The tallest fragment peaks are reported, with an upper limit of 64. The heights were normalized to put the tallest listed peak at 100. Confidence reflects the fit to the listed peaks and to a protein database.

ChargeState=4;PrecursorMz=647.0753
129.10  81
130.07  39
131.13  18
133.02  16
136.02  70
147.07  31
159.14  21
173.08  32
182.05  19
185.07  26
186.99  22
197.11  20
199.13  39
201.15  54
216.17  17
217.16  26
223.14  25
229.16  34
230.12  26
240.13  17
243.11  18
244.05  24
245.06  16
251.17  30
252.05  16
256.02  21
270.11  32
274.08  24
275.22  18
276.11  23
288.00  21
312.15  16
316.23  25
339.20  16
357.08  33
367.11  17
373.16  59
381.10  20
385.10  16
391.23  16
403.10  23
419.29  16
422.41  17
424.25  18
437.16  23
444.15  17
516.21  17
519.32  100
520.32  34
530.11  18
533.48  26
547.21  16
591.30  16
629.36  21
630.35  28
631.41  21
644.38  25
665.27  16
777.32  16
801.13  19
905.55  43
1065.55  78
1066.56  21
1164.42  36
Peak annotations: 147.07: y1 +K | 275.22: y2 +K | 422.41: y3 +F | 519.32: y4 +P | 905.55: y8 | 1065.55: y9 +C[Carbamidomethyl] | 533.48: y9^2 | 1164.42: y10 +V | 801.13: y14^2 | 201.15: b2 +IS | 516.21: b5 +SLD | 644.38: b6 +Q | 129.10: y1-18 | 270.11: b3-18 | 173.08: a2 | 136.02: imm. Y | 520.32: y4 iso1 | 1066.56: y9 iso1
Putative peptide: ISSLDQLVEGESYVC[Carbamidomethyl]GSIEPFKK (0.99)
Modified residues: carbamidomethylation on C15
Molecular formula: C114H181N27O39S
Theoretical neutral mass: 2584.2731 Da
Error: -0.4 ppm
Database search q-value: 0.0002

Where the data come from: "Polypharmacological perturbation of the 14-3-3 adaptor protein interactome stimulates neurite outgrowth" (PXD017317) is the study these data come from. Sample from Rattus norvegicus. Experimental condition: material: cortical neuron lysate; time: 7 days in vitro; extract: GST-14-3-3 epsilon pull-down. The digesting enzyme was trypsin. The mass spectrometer used for acquisition was Orbitrap Fusion. Low-resolution MS/MS; allow 0.5 m/z on fragment masses.